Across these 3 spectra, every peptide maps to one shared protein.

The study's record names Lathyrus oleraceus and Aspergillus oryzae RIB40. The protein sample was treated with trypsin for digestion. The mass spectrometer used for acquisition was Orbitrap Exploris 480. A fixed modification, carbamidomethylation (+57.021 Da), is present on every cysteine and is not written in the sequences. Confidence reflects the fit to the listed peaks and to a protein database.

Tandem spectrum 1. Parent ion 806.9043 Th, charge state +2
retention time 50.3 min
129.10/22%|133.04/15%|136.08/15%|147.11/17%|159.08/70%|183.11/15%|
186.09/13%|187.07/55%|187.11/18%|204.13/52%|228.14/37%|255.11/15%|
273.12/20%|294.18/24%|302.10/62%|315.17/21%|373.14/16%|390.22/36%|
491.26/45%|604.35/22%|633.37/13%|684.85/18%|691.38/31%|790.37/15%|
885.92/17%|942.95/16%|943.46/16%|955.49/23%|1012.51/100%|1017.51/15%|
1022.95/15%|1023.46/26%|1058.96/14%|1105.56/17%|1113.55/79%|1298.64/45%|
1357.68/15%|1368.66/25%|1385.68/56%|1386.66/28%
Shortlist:
  GAVSGQTGTYSLTWGK [very high, 99%]
Assigned peaks: 147.11 y1; 204.13 y2; 390.22 y3; 491.26 y4; 604.35 y5; 691.38 y6; 955.49 y8; 1012.51 y9; 1113.55 y10; 1298.64 y12; 1385.68 y13; 228.14 b3; 315.17 b4; 129.10 y1-H2O; 187.11 y2-NH3; 1368.66 y13-NH3; 159.08 int TG; 186.09 int GQ; 255.11 int SGQ-H2O; 273.12 int SGQ; 136.08 imm. Y

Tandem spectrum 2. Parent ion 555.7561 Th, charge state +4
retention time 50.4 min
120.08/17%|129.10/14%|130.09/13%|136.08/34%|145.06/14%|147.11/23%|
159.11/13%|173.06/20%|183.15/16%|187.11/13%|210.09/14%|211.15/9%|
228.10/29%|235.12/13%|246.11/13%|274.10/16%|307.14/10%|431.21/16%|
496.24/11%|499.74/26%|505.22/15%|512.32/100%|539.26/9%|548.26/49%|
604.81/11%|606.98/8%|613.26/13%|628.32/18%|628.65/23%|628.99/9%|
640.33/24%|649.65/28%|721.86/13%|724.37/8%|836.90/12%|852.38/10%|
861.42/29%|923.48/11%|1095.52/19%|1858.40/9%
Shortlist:
  DGTPLM(ox)M(ox)YALPHHVESFDK [very high, 99%]
Assigned peaks: 147.11 y1; 496.24 y4; 861.42 y7; 431.21 y7^2; 499.74 y8^2; 1095.52 y9; 548.26 y9^2; 604.81 y10^2; 640.33 y11^2; 721.86 y12^2; 649.65 y16^3; 173.06 b2; 274.10 b3; 129.10 y1-H2O; 130.09 y1-NH3; 539.26 y9-H2O^2; 613.26 b6-H2O; 145.06 a2; 246.11 a3; 183.15 int PL-CO; 211.15 int PL; 235.12 int PH; 120.08 imm. F; 136.08 imm. Y

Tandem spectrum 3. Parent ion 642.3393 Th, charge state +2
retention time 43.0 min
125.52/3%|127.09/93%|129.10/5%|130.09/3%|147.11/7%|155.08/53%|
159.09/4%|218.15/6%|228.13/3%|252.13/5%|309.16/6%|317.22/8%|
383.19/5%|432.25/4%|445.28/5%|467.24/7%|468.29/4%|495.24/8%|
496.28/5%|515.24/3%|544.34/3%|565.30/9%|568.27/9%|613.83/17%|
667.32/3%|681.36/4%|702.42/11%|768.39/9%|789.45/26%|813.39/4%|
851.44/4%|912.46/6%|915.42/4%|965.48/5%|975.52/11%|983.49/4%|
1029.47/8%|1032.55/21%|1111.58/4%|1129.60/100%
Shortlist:
  GPPGWSGTVQVAK [very high, 99%]
Assigned peaks: 147.11 y1; 218.15 y2; 317.22 y3; 445.28 y4; 544.34 y5; 702.42 y7; 789.45 y8; 975.52 y9; 1032.55 y10; 1129.60 y11; 565.30 y11^2; 613.83 y12^2; 155.08 b2; 252.13 b3; 309.16 b4; 495.24 b5; 129.10 y1-H2O; 130.09 y1-NH3; 1111.58 y11-H2O; 127.09 a2; 467.24 a5; 228.13 int VQ; 159.09 imm. W
Further peaks fit a co-eluting peptide: AAINM(ox)SLGGGYSK, charge 2, m/z 642.82; its peaks: 568.27 y6; 681.36 y7; 768.39 y8; 915.42 y9; 1029.47 y10

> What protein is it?
glucan endo-1,3-beta-D-glucosidase (AO090003000923, Q2UK76, Aspergillus oryzae).

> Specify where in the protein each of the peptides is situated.
GPPGWSGTVQVAK (233-245), GAVSGQTGTYSLTWGK (271-286), DGTPLMMYALPHHVESFDK (292-310).

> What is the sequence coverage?
Coverage = 48/736 residues = 7%.